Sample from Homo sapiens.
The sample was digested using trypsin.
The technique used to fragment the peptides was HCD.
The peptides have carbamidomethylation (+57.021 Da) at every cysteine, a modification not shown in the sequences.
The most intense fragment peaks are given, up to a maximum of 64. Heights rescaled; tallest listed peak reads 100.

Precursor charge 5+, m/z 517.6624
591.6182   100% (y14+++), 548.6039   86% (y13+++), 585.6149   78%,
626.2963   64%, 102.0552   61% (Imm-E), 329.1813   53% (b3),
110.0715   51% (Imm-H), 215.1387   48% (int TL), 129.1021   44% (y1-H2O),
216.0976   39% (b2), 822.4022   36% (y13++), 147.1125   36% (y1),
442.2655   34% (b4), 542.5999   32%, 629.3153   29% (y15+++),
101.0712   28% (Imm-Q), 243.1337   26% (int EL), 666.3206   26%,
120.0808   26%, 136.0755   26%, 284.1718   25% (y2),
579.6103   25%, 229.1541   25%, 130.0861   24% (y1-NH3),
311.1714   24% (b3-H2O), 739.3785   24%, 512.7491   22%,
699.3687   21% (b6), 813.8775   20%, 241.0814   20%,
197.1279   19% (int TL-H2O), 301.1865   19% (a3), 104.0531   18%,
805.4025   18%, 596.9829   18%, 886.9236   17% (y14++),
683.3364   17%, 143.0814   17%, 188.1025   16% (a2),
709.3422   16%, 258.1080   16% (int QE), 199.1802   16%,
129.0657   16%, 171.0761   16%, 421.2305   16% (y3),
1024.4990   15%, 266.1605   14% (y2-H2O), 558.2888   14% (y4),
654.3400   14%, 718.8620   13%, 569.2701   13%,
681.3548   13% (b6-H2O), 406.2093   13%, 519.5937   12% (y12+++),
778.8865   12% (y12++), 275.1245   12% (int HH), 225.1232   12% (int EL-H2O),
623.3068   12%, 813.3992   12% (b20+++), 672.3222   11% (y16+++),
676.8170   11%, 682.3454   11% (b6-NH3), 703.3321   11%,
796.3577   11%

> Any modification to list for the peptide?
No, none to report.

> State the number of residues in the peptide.
It has 21 residues.

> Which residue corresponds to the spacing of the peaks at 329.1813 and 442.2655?
The match is leucine or isoleucine (L/I): gap 113.0842, residue mass 113.0841.

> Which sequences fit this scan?
NTLIQELESSQRQIEEQHHHK [confident]

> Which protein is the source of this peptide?
Liprin-alpha-4 (PPFIA4, O75335), residues 457 to 477.

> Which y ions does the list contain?
y1, y2, y3, y4, y12, y13, y14, y15 and y16.

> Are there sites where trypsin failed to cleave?
Missed sites: 1, after R12.

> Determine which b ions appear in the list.
b2, b3, b4, b6 and b20.